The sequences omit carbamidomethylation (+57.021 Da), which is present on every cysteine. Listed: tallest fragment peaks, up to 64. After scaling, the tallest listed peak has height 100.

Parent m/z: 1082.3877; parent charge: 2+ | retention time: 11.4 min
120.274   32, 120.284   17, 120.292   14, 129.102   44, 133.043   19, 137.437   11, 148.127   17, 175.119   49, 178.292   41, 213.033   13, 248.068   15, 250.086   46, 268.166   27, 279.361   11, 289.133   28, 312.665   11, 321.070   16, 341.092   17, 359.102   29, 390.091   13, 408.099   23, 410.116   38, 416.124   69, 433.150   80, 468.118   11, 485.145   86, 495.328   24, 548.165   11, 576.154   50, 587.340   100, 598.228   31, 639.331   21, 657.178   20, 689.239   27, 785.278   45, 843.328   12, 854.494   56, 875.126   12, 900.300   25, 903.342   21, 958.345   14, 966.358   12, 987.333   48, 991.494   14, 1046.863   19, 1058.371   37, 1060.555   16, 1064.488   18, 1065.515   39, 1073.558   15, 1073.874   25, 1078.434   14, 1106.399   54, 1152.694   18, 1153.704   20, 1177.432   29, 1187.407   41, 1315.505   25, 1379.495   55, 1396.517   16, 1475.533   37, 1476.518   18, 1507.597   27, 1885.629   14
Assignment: CSQ[-17.0265]GCICKEASDKCSCCA - likely
Fragment assignments: 250.09 y2+, 410.12 y3+, 657.18 y5+, 785.28 y6+, 900.30 y7+, 987.33 y8+, 1058.37 y9+, 1187.41 y10+, 1315.51 y11+, 1475.53 y12+, 903.34 y15++, 248.07 b2+, 359.10 b3+, 416.12 b4+, 576.15 b5+, 689.24 b6+, 1106.40 b9+, 1177.43 b10+, 1379.50 b12+, 1507.60 b13+, 341.09 b3-H2O+, 133.04 a1+, 1073.87 precursor-NH3++, 289.13 int. CK, 321.07 int. CC, 390.09 int. CSC-H2O, 408.10 int. CSC

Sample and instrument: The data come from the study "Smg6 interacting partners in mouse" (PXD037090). The sample under study is from Mus musculus. Sample details: material: chromatoid body from testis; genotype: control (Smg6 floxed, Ngn3-Cre negative); extract: DDX4 immunoprecipitation (chromatoid body isolation). The digestion used trypsin. Recorded with HCD fragmentation (instrument: LTQ Orbitrap Elite).